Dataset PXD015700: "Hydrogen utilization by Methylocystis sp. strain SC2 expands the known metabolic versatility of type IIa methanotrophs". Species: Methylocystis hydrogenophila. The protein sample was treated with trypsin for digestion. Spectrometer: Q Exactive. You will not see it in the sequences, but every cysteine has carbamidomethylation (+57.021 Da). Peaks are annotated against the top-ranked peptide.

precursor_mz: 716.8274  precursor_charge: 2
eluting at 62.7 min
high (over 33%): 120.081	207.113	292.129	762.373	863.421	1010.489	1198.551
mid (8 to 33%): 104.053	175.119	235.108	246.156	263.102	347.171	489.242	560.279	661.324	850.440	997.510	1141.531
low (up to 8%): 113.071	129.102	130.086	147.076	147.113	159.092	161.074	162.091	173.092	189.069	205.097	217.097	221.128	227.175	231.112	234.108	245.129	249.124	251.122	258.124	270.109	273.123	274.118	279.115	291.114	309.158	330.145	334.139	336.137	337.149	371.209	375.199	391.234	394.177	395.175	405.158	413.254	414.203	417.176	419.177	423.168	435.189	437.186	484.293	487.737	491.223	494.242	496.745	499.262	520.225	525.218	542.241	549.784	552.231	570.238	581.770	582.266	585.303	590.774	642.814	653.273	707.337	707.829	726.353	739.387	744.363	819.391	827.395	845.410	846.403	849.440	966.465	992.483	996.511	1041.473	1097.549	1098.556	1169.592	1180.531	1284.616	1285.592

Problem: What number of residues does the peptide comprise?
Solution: Length: 13 residues.

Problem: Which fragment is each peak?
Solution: 104.053: Imm-M; 120.081: Imm-F; 161.074: int. GM-CO; 173.092: int. TA; 175.119: y1+; 189.069: int. GM; 205.097: int. FG; 207.113: a2+; 217.097: b2-H2O+; 221.128: int. FT-CO; 231.112: int. FT-H2O; 235.108: b2+; 246.156: y2+; 249.124: int. FT; 251.122: int. MF-CO; 274.118: b3-H2O+; 279.115: int. MF; 292.129: b3+; 336.137: int. FGM; 375.199: y3+; 395.175: a4+; 405.158: b4-H2O+; 423.168: b4+; 437.186: int. GMFT; 489.242: y4+; 496.745: y9-H2O++; 542.241: a5+; 552.231: b5-H2O+; 560.279: y5+; 570.238: b5+; 590.774: y11-H2O++; 653.273: b6-H2O+; 661.324: y6+; 707.829: precursor-H2O++; 744.363: y7-H2O+; 762.373: y7+; 845.410: y8-H2O+; 863.421: y8+; 992.483: y9-H2O+; 1010.489: y9+; 1141.531: y10+; 1180.531: y11-H2O+; 1198.551: y11+

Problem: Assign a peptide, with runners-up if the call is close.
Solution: {"SFGMFTTTANEAR": "near certain, 99%"}

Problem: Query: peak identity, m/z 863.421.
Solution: The peak at m/z 863.421 is the ion y8+, which here means the last 8 residues (TTTANEAR), charge 1+.

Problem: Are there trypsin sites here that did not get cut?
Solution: Zero.

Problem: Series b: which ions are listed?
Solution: b2, b3, b4 and b5.

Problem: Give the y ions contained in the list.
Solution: y1, y2, y3, y4, y5, y6, y7, y8, y9, y10 and y11.